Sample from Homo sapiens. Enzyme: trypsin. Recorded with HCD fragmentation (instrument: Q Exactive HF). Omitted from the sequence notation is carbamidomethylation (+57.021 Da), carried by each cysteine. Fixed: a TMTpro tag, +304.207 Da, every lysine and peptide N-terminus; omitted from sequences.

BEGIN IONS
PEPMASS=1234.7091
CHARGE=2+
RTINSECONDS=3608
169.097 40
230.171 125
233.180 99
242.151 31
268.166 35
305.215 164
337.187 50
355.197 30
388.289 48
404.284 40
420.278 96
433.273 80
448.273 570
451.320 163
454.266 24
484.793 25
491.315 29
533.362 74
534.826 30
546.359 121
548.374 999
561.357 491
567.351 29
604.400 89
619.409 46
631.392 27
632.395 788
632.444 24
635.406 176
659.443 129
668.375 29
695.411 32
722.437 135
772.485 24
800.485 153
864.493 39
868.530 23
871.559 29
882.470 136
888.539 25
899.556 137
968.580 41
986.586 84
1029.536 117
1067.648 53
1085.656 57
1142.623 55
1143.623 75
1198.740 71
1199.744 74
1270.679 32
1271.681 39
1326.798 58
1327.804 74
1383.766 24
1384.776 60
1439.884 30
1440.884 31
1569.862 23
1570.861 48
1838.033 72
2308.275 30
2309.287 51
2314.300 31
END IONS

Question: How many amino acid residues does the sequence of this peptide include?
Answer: 17 residues.

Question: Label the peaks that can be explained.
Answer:
451.320	y1+
548.374	y2+
635.406	y3+
722.437	y4+
882.470	y5+
1029.536	y6+
1142.623	y7+
1270.679	y8+
1383.766	y9+
1569.862	y11+
448.273	b1+
561.357	b2+
632.395	b3+
800.485	b5+
899.556	b6+
986.586	b7+
1085.656	b8+
1198.740	b9+
1326.798	b10+
1439.884	b11+
968.580	b7-H2O+
1067.648	b8-H2O+
420.278	a1+
533.362	a2+
604.400	a3+
772.485	a5+
871.559	a6+
169.097	int AP
242.151	int LQ
268.166	int PAV
355.197	int PAVS
454.266	int PAVSV
567.351	int PAVSVL
305.215	intact tag
1143.623	y7+ M+1
1199.744	b9+ M+1
1271.681	y8+ M+1
1327.804	b10+ M+1
1440.884	b11+ M+1

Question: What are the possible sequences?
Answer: E(+14.02)LAPAVSVLQLFCSSPK - high, 90%

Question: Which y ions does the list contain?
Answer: y1, y2, y3, y4, y5, y6, y7, y8, y9 and y11.

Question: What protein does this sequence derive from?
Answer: Coatomer subunit gamma-2 (COPG2, Q9UBF2), residues 284 to 300 (shared; other genes: 1).

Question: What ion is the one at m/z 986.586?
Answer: m/z 986.586 is b7+: the first 7 residues (ELAPAVS), charge 1+.

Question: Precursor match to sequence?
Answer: Computed m/z 1234.7076, giving +1.2 ppm error.